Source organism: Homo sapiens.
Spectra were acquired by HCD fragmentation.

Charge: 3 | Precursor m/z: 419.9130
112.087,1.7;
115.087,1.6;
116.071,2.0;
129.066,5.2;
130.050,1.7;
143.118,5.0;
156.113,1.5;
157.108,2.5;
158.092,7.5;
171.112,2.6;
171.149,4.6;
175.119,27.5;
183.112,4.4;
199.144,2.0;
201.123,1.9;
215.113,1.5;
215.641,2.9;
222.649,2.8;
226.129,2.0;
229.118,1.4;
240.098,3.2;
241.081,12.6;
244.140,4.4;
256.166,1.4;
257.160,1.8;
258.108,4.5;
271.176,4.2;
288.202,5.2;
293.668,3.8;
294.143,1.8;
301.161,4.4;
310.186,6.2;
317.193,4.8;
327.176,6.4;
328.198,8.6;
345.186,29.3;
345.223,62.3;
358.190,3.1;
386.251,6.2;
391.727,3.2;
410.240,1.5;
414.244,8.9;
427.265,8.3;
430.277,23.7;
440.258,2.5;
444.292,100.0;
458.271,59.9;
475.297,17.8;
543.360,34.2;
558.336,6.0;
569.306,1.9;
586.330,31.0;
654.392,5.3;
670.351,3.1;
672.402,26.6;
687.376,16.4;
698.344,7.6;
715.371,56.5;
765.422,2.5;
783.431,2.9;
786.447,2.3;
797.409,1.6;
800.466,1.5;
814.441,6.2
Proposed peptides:
1) RSTLQEVVGIR - 0.99
Mods: none
Molecular formula: C53H96N18O17
Monoisotopic mass: 1256.7201 Da
Backbone bonds with an ion: 9 of 10
Species: Homo sapiens
Measured neutral mass: 1256.717 Da
Order taken from the database: R1-S2
Annotated peaks: 112.087 imm(R-NH3); 143.118 int(GI-CO); 157.108 y1-H2O; 158.092 y1-NH3; 171.112 int(GI); 171.149 int(VV-CO); 175.119 y1; 199.144 int(VV); 201.123 int(EV-CO); 222.649 y4++; 226.129 b2-H2O; 229.118 int(EV); 240.098 int(QE-H2O); 244.140 b2; 256.166 int(VVG); 258.108 int(QE); 271.176 y2-NH3; 288.202 y2; 293.668 b5++; 317.193 a3; 327.176 b3-H2O; 328.198 y3-NH3; 345.186 b3; 345.223 y3; 358.190 b6++; 391.727 y7-H2O++; 427.265 y4-NH3; 430.277 a4; 440.258 b4-H2O; 444.292 y4; 458.271 b4; 543.360 y5; 558.336 a5; 569.306 b5-NH3; 586.330 b5; 654.392 y6-H2O; 672.402 y6; 687.376 a6; 698.344 b6-NH3; 715.371 b6; 783.431 y7-NH3; 786.447 a7; 797.409 b7-NH3; 800.466 y7; 814.441 b7